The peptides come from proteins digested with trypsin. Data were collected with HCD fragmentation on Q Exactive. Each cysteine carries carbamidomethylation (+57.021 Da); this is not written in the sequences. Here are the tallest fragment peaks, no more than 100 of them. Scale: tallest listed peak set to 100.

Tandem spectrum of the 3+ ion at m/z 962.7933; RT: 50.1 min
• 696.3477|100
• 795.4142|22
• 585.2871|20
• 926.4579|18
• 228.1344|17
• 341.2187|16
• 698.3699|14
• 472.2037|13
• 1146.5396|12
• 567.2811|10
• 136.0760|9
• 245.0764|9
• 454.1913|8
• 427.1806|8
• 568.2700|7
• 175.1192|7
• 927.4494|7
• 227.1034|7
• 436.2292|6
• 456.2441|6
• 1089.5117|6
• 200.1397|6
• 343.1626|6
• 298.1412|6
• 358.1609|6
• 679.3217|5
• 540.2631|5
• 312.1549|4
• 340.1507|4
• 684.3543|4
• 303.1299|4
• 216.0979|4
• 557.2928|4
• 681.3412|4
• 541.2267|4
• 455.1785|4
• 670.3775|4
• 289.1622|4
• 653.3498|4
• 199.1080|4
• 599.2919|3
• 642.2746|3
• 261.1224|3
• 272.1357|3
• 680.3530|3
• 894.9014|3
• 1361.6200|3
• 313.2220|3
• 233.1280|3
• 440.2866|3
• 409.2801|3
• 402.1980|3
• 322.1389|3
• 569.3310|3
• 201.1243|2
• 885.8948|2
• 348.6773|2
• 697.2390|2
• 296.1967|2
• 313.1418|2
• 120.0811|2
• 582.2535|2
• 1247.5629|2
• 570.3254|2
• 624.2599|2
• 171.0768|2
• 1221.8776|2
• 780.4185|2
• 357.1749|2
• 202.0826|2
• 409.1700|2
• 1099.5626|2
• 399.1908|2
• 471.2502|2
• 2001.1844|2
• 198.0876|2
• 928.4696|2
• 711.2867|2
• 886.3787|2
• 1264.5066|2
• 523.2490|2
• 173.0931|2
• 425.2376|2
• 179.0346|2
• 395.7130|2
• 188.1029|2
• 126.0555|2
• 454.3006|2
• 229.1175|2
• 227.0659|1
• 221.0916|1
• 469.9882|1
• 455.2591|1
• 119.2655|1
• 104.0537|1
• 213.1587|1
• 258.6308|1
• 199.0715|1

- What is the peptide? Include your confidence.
  EDINLIVSNTPEAENTGYMVPYFNR
Estimated confidence: very high

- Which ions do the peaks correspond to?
  104.0537 (imm. M), 120.0811 (imm. F), 136.0760 (imm. Y), 175.1192 (y1), 188.1029 (int. NT-28), 198.0876 (int. NT-18), 199.1080 (int. TP), 200.1397 (int. IN-28), 201.1243 (int. DI-28), 202.0826 (int. SN), 213.1587 (int. IV), 216.0979 (int. NT), 221.0916 (int. GY), 227.0659 (b2-18), 227.1034 (int. PE), 228.1344 (int. IN), 229.1175 (int. DI), 233.1280 (int. PY-28), 245.0764 (b2), 261.1224 (int. PY), 272.1357 (y2-17), 289.1622 (y2), 298.1412 (int. PEA), 303.1299 (int. SNT), 322.1389 (int. TGY), 340.1507 (b3-18), 341.2187 (int. INL), 343.1626 (int. DIN), 348.6773 (y5(2+)), 358.1609 (b3), 402.1980 (int. VSNT), 427.1806 (int. PEAE), 436.2292 (y3), 440.2866 (int. NLIV), 454.1913 (b4-18), 454.3006 (int. INLI), 455.1785 (b4-17), 456.2441 (int. DINL), 472.2037 (b4), 541.2267 (int. PEAEN), 557.2928 (a5), 567.2811 (b5-18), 585.2871 (b5), 599.2919 (y4), 642.2746 (int. PEAENT), 670.3775 (a6), 679.3217 (y5-17), 680.3530 (b6-18), 681.3412 (b6-17), 696.3477 (y5), 698.3699 (b6), 780.4185 (b7-17), 795.4142 (y6), 885.8948 (y15-17(2+)), 926.4579 (y7), 1089.5117 (y8), 1099.5626 (b10), 1146.5396 (y9), 1361.6200 (y11)

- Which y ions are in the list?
  y1, y2, y3, y4, y5, y6, y7, y8, y9 and y11.

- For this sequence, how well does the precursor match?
  m/z calculated: 962.7920. Resulting error: +1.3 ppm.

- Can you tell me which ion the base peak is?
  m/z 696.3477 represents y5, namely the last 5 residues (PYFNR), charge 1+.

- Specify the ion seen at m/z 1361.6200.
  That's y11 at m/z 1361.6200, in other words the last 11 residues (NTGYMVPYFNR), charge 1+.